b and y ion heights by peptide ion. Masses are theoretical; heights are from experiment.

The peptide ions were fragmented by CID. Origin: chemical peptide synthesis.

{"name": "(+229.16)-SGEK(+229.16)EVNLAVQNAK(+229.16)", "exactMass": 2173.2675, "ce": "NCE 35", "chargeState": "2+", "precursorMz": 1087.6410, "peakList": [
  {"peak_mz": 317.202, "abundance": 375, "assignment": "b1"},
  {"peak_mz": 374.224, "abundance": 375, "assignment": "b2"},
  {"peak_mz": 376.276, "abundance": 3999, "assignment": "y1"},
  {"peak_mz": 447.313, "abundance": 3000, "assignment": "y2"},
  {"peak_mz": 503.266, "abundance": 1375, "assignment": "b3"},
  {"peak_mz": 543.827, "abundance": 500, "assignment": "y8²⁺"},
  {"peak_mz": 561.356, "abundance": 4751, "assignment": "y3"},
  {"peak_mz": 601.843, "abundance": 2375, "assignment": "b7²⁺"},
  {"peak_mz": 658.385, "abundance": 1250, "assignment": "b8²⁺"},
  {"peak_mz": 689.414, "abundance": 7002, "assignment": "y4"},
  {"peak_mz": 693.903, "abundance": 3625, "assignment": "b9²⁺"},
  {"peak_mz": 743.438, "abundance": 1500, "assignment": "b10²⁺"},
  {"peak_mz": 788.483, "abundance": 7500, "assignment": "y5"},
  {"peak_mz": 807.467, "abundance": 1250, "assignment": "b11²⁺"},
  {"peak_mz": 836.512, "abundance": 7251, "assignment": "y11²⁺"},
  {"peak_mz": 859.520, "abundance": 8623, "assignment": "y6"},
  {"peak_mz": 860.524, "abundance": 5625, "assignment": "b4"},
  {"peak_mz": 864.488, "abundance": 3125, "assignment": "b12²⁺"},
  {"peak_mz": 900.007, "abundance": 3125, "assignment": "b13²⁺"},
  {"peak_mz": 901.033, "abundance": 1625, "assignment": "y12²⁺"},
  {"peak_mz": 929.544, "abundance": 5498, "assignment": "y13²⁺"},
  {"peak_mz": 972.604, "abundance": 5625, "assignment": "y7"},
  {"peak_mz": 989.567, "abundance": 10000, "assignment": "b5"},
  {"peak_mz": 1088.635, "abundance": 750, "assignment": "b6"},
  {"peak_mz": 1185.715, "abundance": 4250, "assignment": "y9"},
  {"peak_mz": 1202.678, "abundance": 6250, "assignment": "b7"},
  {"peak_mz": 1314.758, "abundance": 2876, "assignment": "y10"},
  {"peak_mz": 1315.762, "abundance": 8877, "assignment": "b8"},
  {"peak_mz": 1386.799, "abundance": 8877, "assignment": "b9"},
  {"peak_mz": 1485.868, "abundance": 8750, "assignment": "b10"},
  {"peak_mz": 1613.926, "abundance": 4751, "assignment": "b11"},
  {"peak_mz": 1672.016, "abundance": 1625, "assignment": "y11"},
  {"peak_mz": 1727.969, "abundance": 2876, "assignment": "b12"},
  {"peak_mz": 1799.006, "abundance": 2876, "assignment": "b13"},
  {"peak_mz": 1801.058, "abundance": 625, "assignment": "y12"},
  {"peak_mz": 1858.080, "abundance": 625, "assignment": "y13"}
]}

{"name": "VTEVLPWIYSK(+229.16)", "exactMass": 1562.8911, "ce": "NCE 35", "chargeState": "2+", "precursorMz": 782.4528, "peakList": [
  {"peak_mz": 330.166, "abundance": 800, "assignment": "b3"},
  {"peak_mz": 376.276, "abundance": 900, "assignment": "y1"},
  {"peak_mz": 429.234, "abundance": 600, "assignment": "b4"},
  {"peak_mz": 463.308, "abundance": 900, "assignment": "y2"},
  {"peak_mz": 511.797, "abundance": 900, "assignment": "y6²⁺"},
  {"peak_mz": 542.318, "abundance": 1899, "assignment": "b5"},
  {"peak_mz": 568.339, "abundance": 700, "assignment": "y7²⁺"},
  {"peak_mz": 626.371, "abundance": 2900, "assignment": "y3"},
  {"peak_mz": 639.371, "abundance": 200, "assignment": "b6"},
  {"peak_mz": 682.395, "abundance": 300, "assignment": "y9²⁺"},
  {"peak_mz": 732.919, "abundance": 600, "assignment": "y10²⁺"},
  {"peak_mz": 739.455, "abundance": 900, "assignment": "y4"},
  {"peak_mz": 825.451, "abundance": 400, "assignment": "b7"},
  {"peak_mz": 925.534, "abundance": 300, "assignment": "y5"},
  {"peak_mz": 938.535, "abundance": 1000, "assignment": "b8"},
  {"peak_mz": 1022.587, "abundance": 10000, "assignment": "y6"},
  {"peak_mz": 1101.598, "abundance": 400, "assignment": "b9"},
  {"peak_mz": 1135.671, "abundance": 800, "assignment": "y7"},
  {"peak_mz": 1188.630, "abundance": 400, "assignment": "b10"},
  {"peak_mz": 1234.740, "abundance": 100, "assignment": "y8"}
]}

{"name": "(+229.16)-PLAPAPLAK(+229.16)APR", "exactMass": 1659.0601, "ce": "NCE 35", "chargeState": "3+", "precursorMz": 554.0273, "peakList": [
  {"peak_mz": 175.119, "abundance": 500, "assignment": "y1"},
  {"peak_mz": 272.172, "abundance": 800, "assignment": "y2"},
  {"peak_mz": 327.223, "abundance": 400, "assignment": "b1"},
  {"peak_mz": 343.209, "abundance": 700, "assignment": "y3"},
  {"peak_mz": 350.737, "abundance": 400, "assignment": "y4²⁺"},
  {"peak_mz": 386.256, "abundance": 700, "assignment": "y5²⁺"},
  {"peak_mz": 440.307, "abundance": 4299, "assignment": "b2"},
  {"peak_mz": 442.798, "abundance": 200, "assignment": "y6²⁺"},
  {"peak_mz": 491.324, "abundance": 8198, "assignment": "y7²⁺"},
  {"peak_mz": 511.344, "abundance": 10000, "assignment": "b3"},
  {"peak_mz": 526.843, "abundance": 800, "assignment": "y8²⁺"},
  {"peak_mz": 575.369, "abundance": 9199, "assignment": "y9²⁺"},
  {"peak_mz": 608.397, "abundance": 500, "assignment": "b4"},
  {"peak_mz": 610.887, "abundance": 5098, "assignment": "y10²⁺"},
  {"peak_mz": 659.437, "abundance": 4900, "assignment": "b9²⁺"},
  {"peak_mz": 667.430, "abundance": 2300, "assignment": "y11²⁺"},
  {"peak_mz": 679.434, "abundance": 7300, "assignment": "b5"},
  {"peak_mz": 694.955, "abundance": 6899, "assignment": "b10²⁺"},
  {"peak_mz": 700.467, "abundance": 900, "assignment": "y4"},
  {"peak_mz": 743.482, "abundance": 2200, "assignment": "b11²⁺"},
  {"peak_mz": 771.504, "abundance": 1300, "assignment": "y5"},
  {"peak_mz": 884.588, "abundance": 500, "assignment": "y6"},
  {"peak_mz": 889.571, "abundance": 400, "assignment": "b7"},
  {"peak_mz": 960.608, "abundance": 200, "assignment": "b8"},
  {"peak_mz": 981.641, "abundance": 2300, "assignment": "y7"},
  {"peak_mz": 1052.678, "abundance": 400, "assignment": "y8"},
  {"peak_mz": 1149.731, "abundance": 4099, "assignment": "y9"},
  {"peak_mz": 1220.768, "abundance": 600, "assignment": "y10"},
  {"peak_mz": 1333.852, "abundance": 200, "assignment": "y11"}
]}

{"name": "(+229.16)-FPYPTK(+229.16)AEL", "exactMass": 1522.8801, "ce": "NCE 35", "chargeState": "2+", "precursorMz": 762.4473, "peakList": [
  {"peak_mz": 377.239, "abundance": 4199, "assignment": "b1"},
  {"peak_mz": 444.274, "abundance": 500, "assignment": "y6²⁺"},
  {"peak_mz": 474.291, "abundance": 200, "assignment": "b2"},
  {"peak_mz": 574.332, "abundance": 500, "assignment": "y8²⁺"},
  {"peak_mz": 596.860, "abundance": 1200, "assignment": "b6²⁺"},
  {"peak_mz": 632.379, "abundance": 1000, "assignment": "b7²⁺"},
  {"peak_mz": 637.355, "abundance": 1300, "assignment": "b3"},
  {"peak_mz": 689.440, "abundance": 300, "assignment": "y4"},
  {"peak_mz": 696.900, "abundance": 3999, "assignment": "b8²⁺"},
  {"peak_mz": 734.407, "abundance": 200, "assignment": "b4"},
  {"peak_mz": 790.487, "abundance": 200, "assignment": "y5"},
  {"peak_mz": 835.455, "abundance": 100, "assignment": "b5"},
  {"peak_mz": 887.540, "abundance": 3601, "assignment": "y6"},
  {"peak_mz": 1050.603, "abundance": 500, "assignment": "y7"},
  {"peak_mz": 1147.656, "abundance": 10000, "assignment": "y8"}
]}

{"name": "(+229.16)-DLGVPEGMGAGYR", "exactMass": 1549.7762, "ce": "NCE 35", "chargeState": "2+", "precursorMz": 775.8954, "peakList": [
  {"peak_mz": 345.197, "abundance": 2600, "assignment": "b1"},
  {"peak_mz": 458.281, "abundance": 1100, "assignment": "b2"},
  {"peak_mz": 515.303, "abundance": 4900, "assignment": "b3"},
  {"peak_mz": 523.262, "abundance": 300, "assignment": "y5"},
  {"peak_mz": 547.258, "abundance": 1100, "assignment": "y11²⁺"},
  {"peak_mz": 614.371, "abundance": 7402, "assignment": "b4"},
  {"peak_mz": 654.303, "abundance": 200, "assignment": "y6"},
  {"peak_mz": 711.424, "abundance": 4600, "assignment": "b5"},
  {"peak_mz": 840.466, "abundance": 2300, "assignment": "b6"},
  {"peak_mz": 897.488, "abundance": 400, "assignment": "b7"},
  {"peak_mz": 937.420, "abundance": 10000, "assignment": "y9"},
  {"peak_mz": 1028.528, "abundance": 400, "assignment": "b8"},
  {"peak_mz": 1036.488, "abundance": 700, "assignment": "y10"},
  {"peak_mz": 1085.550, "abundance": 300, "assignment": "b9"},
  {"peak_mz": 1093.510, "abundance": 2300, "assignment": "y11"},
  {"peak_mz": 1156.587, "abundance": 400, "assignment": "b10"},
  {"peak_mz": 1206.594, "abundance": 2400, "assignment": "y12"},
  {"peak_mz": 1213.608, "abundance": 400, "assignment": "b11"},
  {"peak_mz": 1376.672, "abundance": 500, "assignment": "b12"}
]}

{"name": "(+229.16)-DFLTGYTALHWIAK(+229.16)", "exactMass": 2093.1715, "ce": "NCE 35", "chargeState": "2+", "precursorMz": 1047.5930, "peakList": [
  {"peak_mz": 345.197, "abundance": 2200, "assignment": "b1"},
  {"peak_mz": 376.276, "abundance": 3301, "assignment": "y1"},
  {"peak_mz": 447.313, "abundance": 5098, "assignment": "y2"},
  {"peak_mz": 492.266, "abundance": 3101, "assignment": "b2"},
  {"peak_mz": 560.397, "abundance": 4700, "assignment": "y3"},
  {"peak_mz": 584.856, "abundance": 100, "assignment": "y8²⁺"},
  {"peak_mz": 605.350, "abundance": 3201, "assignment": "b3"},
  {"peak_mz": 666.387, "abundance": 100, "assignment": "y9²⁺"},
  {"peak_mz": 674.859, "abundance": 2000, "assignment": "b10²⁺"},
  {"peak_mz": 694.898, "abundance": 400, "assignment": "y10²⁺"},
  {"peak_mz": 706.397, "abundance": 3101, "assignment": "b4"},
  {"peak_mz": 745.422, "abundance": 1200, "assignment": "y11²⁺"},
  {"peak_mz": 746.476, "abundance": 8599, "assignment": "y4"},
  {"peak_mz": 763.419, "abundance": 3101, "assignment": "b5"},
  {"peak_mz": 767.898, "abundance": 1300, "assignment": "b11²⁺"},
  {"peak_mz": 801.964, "abundance": 400, "assignment": "y12²⁺"},
  {"peak_mz": 824.440, "abundance": 2700, "assignment": "b12²⁺"},
  {"peak_mz": 859.959, "abundance": 1700, "assignment": "b13²⁺"},
  {"peak_mz": 875.498, "abundance": 3201, "assignment": "y13²⁺"},
  {"peak_mz": 883.535, "abundance": 10000, "assignment": "y5"},
  {"peak_mz": 926.482, "abundance": 4900, "assignment": "b6"},
  {"peak_mz": 996.619, "abundance": 3899, "assignment": "y6"},
  {"peak_mz": 1027.530, "abundance": 3101, "assignment": "b7"},
  {"peak_mz": 1067.656, "abundance": 3000, "assignment": "y7"},
  {"peak_mz": 1098.567, "abundance": 4600, "assignment": "b8"},
  {"peak_mz": 1168.704, "abundance": 4800, "assignment": "y8"},
  {"peak_mz": 1211.651, "abundance": 8398, "assignment": "b9"},
  {"peak_mz": 1331.767, "abundance": 1801, "assignment": "y9"},
  {"peak_mz": 1348.710, "abundance": 4399, "assignment": "b10"},
  {"peak_mz": 1388.789, "abundance": 3601, "assignment": "y10"},
  {"peak_mz": 1489.836, "abundance": 4099, "assignment": "y11"},
  {"peak_mz": 1534.789, "abundance": 2700, "assignment": "b11"},
  {"peak_mz": 1602.921, "abundance": 1100, "assignment": "y12"},
  {"peak_mz": 1647.873, "abundance": 2900, "assignment": "b12"},
  {"peak_mz": 1718.910, "abundance": 2700, "assignment": "b13"},
  {"peak_mz": 1749.989, "abundance": 1200, "assignment": "y13"}
]}

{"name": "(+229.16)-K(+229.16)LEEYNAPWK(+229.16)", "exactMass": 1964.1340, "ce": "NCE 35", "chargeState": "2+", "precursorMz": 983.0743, "peakList": [
  {"peak_mz": 376.276, "abundance": 2800, "assignment": "y1"},
  {"peak_mz": 561.334, "abundance": 100, "assignment": "b5²⁺"},
  {"peak_mz": 562.355, "abundance": 900, "assignment": "y2"},
  {"peak_mz": 587.428, "abundance": 3000, "assignment": "b1"},
  {"peak_mz": 618.355, "abundance": 800, "assignment": "b6²⁺"},
  {"peak_mz": 653.874, "abundance": 1000, "assignment": "b7²⁺"},
  {"peak_mz": 659.408, "abundance": 10000, "assignment": "y3"},
  {"peak_mz": 700.512, "abundance": 1200, "assignment": "b2"},
  {"peak_mz": 702.400, "abundance": 400, "assignment": "b8²⁺"},
  {"peak_mz": 730.445, "abundance": 2800, "assignment": "y4"},
  {"peak_mz": 795.440, "abundance": 500, "assignment": "b9²⁺"},
  {"peak_mz": 829.555, "abundance": 3000, "assignment": "b3"},
  {"peak_mz": 844.488, "abundance": 1500, "assignment": "y5"},
  {"peak_mz": 958.597, "abundance": 2900, "assignment": "b4"},
  {"peak_mz": 1007.551, "abundance": 2400, "assignment": "y6"},
  {"peak_mz": 1121.661, "abundance": 1600, "assignment": "b5"},
  {"peak_mz": 1136.594, "abundance": 2100, "assignment": "y7"},
  {"peak_mz": 1235.704, "abundance": 5498, "assignment": "b6"},
  {"peak_mz": 1265.636, "abundance": 1400, "assignment": "y8"},
  {"peak_mz": 1306.741, "abundance": 8301, "assignment": "b7"},
  {"peak_mz": 1378.720, "abundance": 2500, "assignment": "y9"},
  {"peak_mz": 1403.793, "abundance": 400, "assignment": "b8"},
  {"peak_mz": 1589.873, "abundance": 1899, "assignment": "b9"}
]}

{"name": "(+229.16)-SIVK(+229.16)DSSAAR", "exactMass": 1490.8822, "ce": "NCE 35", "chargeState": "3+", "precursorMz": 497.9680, "peakList": [
  {"peak_mz": 175.119, "abundance": 1500, "assignment": "y1"},
  {"peak_mz": 246.156, "abundance": 200, "assignment": "y2"},
  {"peak_mz": 317.202, "abundance": 1000, "assignment": "b1"},
  {"peak_mz": 404.225, "abundance": 300, "assignment": "y4"},
  {"peak_mz": 430.286, "abundance": 1200, "assignment": "b2"},
  {"peak_mz": 443.810, "abundance": 1801, "assignment": "b4²⁺"},
  {"peak_mz": 482.275, "abundance": 1400, "assignment": "y7²⁺"},
  {"peak_mz": 491.257, "abundance": 5098, "assignment": "y5"},
  {"peak_mz": 501.323, "abundance": 1801, "assignment": "b5²⁺"},
  {"peak_mz": 529.355, "abundance": 700, "assignment": "b3"},
  {"peak_mz": 531.809, "abundance": 900, "assignment": "y8²⁺"},
  {"peak_mz": 544.839, "abundance": 1100, "assignment": "b6²⁺"},
  {"peak_mz": 588.355, "abundance": 5200, "assignment": "b7²⁺"},
  {"peak_mz": 606.284, "abundance": 400, "assignment": "y6"},
  {"peak_mz": 623.874, "abundance": 7998, "assignment": "b8²⁺"},
  {"peak_mz": 659.393, "abundance": 10000, "assignment": "b9²⁺"}
]}

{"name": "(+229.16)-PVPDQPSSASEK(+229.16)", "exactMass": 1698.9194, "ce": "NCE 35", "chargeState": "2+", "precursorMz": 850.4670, "peakList": [
  {"peak_mz": 327.223, "abundance": 100, "assignment": "b1"},
  {"peak_mz": 376.276, "abundance": 1100, "assignment": "y1"},
  {"peak_mz": 426.291, "abundance": 4900, "assignment": "b2"},
  {"peak_mz": 505.318, "abundance": 400, "assignment": "y2"},
  {"peak_mz": 637.825, "abundance": 200, "assignment": "y10²⁺"},
  {"peak_mz": 638.371, "abundance": 10000, "assignment": "b4"},
  {"peak_mz": 663.387, "abundance": 400, "assignment": "y4"},
  {"peak_mz": 750.419, "abundance": 500, "assignment": "y5"},
  {"peak_mz": 766.430, "abundance": 1700, "assignment": "b5"},
  {"peak_mz": 837.452, "abundance": 400, "assignment": "y6"},
  {"peak_mz": 934.504, "abundance": 3101, "assignment": "y7"},
  {"peak_mz": 950.514, "abundance": 200, "assignment": "b7"},
  {"peak_mz": 1037.547, "abundance": 200, "assignment": "b8"},
  {"peak_mz": 1062.563, "abundance": 4500, "assignment": "y8"},
  {"peak_mz": 1108.584, "abundance": 300, "assignment": "b9"},
  {"peak_mz": 1177.590, "abundance": 200, "assignment": "y9"},
  {"peak_mz": 1195.616, "abundance": 200, "assignment": "b10"},
  {"peak_mz": 1274.643, "abundance": 6499, "assignment": "y10"},
  {"peak_mz": 1324.658, "abundance": 600, "assignment": "b11"},
  {"peak_mz": 1373.711, "abundance": 200, "assignment": "y11"}
]}